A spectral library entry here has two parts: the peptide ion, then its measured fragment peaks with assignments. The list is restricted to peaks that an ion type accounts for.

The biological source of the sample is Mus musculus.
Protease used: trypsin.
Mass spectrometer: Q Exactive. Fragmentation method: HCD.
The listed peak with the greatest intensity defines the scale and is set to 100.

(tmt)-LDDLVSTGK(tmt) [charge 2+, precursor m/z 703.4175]
230.170   100 whole tag; 315.259   15 a_1; 343.254   18 b_1; 344.145   2 internal DDL;
376.276   17 y_1; 433.297   23 y_2; 458.281   39 b_2; 534.345   15 y_3;
573.308   94 b_3; 603.370   2 y_4-H2O; 621.377   38 y_4; 658.396   3 a_4;
686.392   28 b_4; 694.413   3 prec-H2O++; 694.916   3 prec-H2O++ isotope; 720.445   12 y_5;
757.466   5 a_5; 785.461   18 b_5; 833.529   21 y_6; 854.481   4 b_6-H2O;
872.492   5 b_6; 948.557   10 y_7; 955.529   2 b_7-H2O; 1063.583   5 y_8
Match probability: 0.99

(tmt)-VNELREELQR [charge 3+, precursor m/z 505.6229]
101.072   4 immonium Q; 102.055   20 immonium E; 112.087   16 immonium R-NH3; 158.093   11 y_1-NH3;
175.119   53 y_1; 230.170   100 whole tag; 286.151   4 y_2-NH3; 301.244   9 a_1;
329.239   19 b_1; 416.263   16 y_3; 421.259   6 b_5++; 443.282   27 b_2;
472.270   37 y_7++; 528.281   9 y_4-NH3; 544.329   25 a_3; 545.301   12 y_4;
550.301   23 b_7++; 572.325   34 b_3; 674.348   13 y_5; 813.420   8 y_6-NH3
Match probability: 0.99